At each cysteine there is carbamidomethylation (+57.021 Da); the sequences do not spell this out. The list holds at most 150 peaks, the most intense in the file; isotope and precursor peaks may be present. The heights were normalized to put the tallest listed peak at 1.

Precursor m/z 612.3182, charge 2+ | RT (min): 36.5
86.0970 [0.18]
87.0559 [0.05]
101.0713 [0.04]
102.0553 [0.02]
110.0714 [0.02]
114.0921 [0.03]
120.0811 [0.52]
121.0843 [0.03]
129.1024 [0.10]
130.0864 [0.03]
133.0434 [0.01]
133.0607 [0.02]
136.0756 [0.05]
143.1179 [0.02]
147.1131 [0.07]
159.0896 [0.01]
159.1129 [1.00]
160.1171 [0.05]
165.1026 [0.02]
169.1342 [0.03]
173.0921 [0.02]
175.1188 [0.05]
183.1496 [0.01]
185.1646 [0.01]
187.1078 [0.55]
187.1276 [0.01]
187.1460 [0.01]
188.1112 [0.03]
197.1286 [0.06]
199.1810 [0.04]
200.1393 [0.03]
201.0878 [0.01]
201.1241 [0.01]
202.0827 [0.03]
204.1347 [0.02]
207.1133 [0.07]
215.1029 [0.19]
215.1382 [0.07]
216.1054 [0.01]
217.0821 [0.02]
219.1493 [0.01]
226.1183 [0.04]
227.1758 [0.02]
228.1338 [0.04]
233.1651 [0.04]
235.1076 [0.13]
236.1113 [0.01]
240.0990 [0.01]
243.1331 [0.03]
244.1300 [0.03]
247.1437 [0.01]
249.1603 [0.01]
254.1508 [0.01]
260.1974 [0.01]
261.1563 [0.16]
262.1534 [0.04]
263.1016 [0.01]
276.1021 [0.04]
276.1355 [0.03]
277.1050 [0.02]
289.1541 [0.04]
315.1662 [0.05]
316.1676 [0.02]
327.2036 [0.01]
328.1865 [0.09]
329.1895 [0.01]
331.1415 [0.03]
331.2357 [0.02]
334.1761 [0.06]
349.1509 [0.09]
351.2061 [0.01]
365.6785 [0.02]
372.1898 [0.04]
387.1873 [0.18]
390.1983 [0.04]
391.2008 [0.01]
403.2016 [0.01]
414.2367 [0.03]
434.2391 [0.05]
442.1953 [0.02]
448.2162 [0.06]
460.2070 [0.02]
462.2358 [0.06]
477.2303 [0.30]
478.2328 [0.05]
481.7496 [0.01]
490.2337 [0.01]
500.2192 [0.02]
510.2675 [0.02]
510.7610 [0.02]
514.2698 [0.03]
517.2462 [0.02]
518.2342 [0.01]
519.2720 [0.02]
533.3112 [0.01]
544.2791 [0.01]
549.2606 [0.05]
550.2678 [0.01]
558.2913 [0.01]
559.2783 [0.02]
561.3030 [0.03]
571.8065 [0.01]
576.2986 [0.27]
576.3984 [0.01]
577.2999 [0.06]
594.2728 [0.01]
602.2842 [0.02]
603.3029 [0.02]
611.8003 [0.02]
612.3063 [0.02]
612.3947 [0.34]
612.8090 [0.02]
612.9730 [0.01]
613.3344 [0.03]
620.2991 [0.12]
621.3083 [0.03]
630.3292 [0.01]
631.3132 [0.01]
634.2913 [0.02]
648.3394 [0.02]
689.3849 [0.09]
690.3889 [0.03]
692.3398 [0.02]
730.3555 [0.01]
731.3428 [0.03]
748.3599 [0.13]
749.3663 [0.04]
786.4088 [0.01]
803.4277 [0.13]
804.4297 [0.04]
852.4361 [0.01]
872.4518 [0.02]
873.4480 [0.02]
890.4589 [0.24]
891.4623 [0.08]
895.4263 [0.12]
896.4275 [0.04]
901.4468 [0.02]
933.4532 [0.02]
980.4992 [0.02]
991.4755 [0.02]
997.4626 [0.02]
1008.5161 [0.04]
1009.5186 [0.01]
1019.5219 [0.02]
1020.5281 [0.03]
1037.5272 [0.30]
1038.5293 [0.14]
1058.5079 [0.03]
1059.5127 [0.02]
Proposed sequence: SVFSNIVSENK
Match probability: 0.99
Not ruled out: none in contention
Error: +2.0 ppm
Explained intensity: 65%
Protein's organism: Psylliodes chrysocephalus
Observed mass: 1222.622 Da
Order not shown by the fragments: S1-V2
Labelled peaks: imm(L/I) at 86.0970 | imm(N) at 87.0559 | imm(E) at 102.0553 | imm(F) at 120.0811 | imm(F) 13C at 121.0843 | y(1)-H2O at 129.1024 | y(1)-NH3 at 130.0864 | y(1) at 147.1131 | a(2) at 159.1129 | a(2) 13C at 160.1171 | b(2) at 187.1078 | b(2) 13C at 188.1112 | int NI-CO at 200.1393 | int SN at 202.0827 | int FS-CO at 207.1133 | int SE at 217.0821 | int VF-CO at 219.1493 | int NI at 228.1338 | int FS at 235.1076 | int FS 13C at 236.1113 | y(2)-NH3 at 244.1300 | int VF at 247.1437 | y(2) at 261.1563 | int SNI at 315.1662 | int SNI 13C at 316.1676 | int NIV at 327.2036 | int FSN-H2O at 331.1415 | b(3) at 334.1761 | int FSN at 349.1509 | y(3)-H2O at 372.1898 | y(3) at 390.1983 | y(3) 13C at 391.2008 | b(4)-H2O at 403.2016 | int SNIV at 414.2367 | int VFSN at 448.2162 | y(4)-NH3 at 460.2070 | int FSNI at 462.2358 | y(4) at 477.2303 | y(4) 13C at 478.2328 | y(9)-H2O 2+ at 510.2675 | b(5)-H2O at 517.2462 | y(9) 2+ at 519.2720 | y(5)-H2O at 558.2913 | y(5)-NH3 at 559.2783 | y(5) at 576.2986 | y(5) 13C at 577.2999 | b(6)-H2O at 630.3292 | b(6)-NH3 at 631.3132 | b(6) at 648.3394 | y(6) at 689.3849 | y(6) 13C at 690.3889 | y(7) at 803.4277 | y(7) 13C at 804.4297 | y(8)-H2O at 872.4518 | y(8) at 890.4589 | y(8) 13C at 891.4623 | y(9)-H2O at 1019.5219 | y(9)-H2O 13C at 1020.5281 | y(9) at 1037.5272 | y(9) 13C at 1038.5293

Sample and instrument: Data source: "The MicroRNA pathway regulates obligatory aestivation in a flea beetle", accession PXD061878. The biological material was derived from Psylliodes chrysocephalus. Experimental condition: material: whole body, adult females (pool of 4). enzyme=trypsin. Fragmentation by HCD; spectra measured on Q Exactive.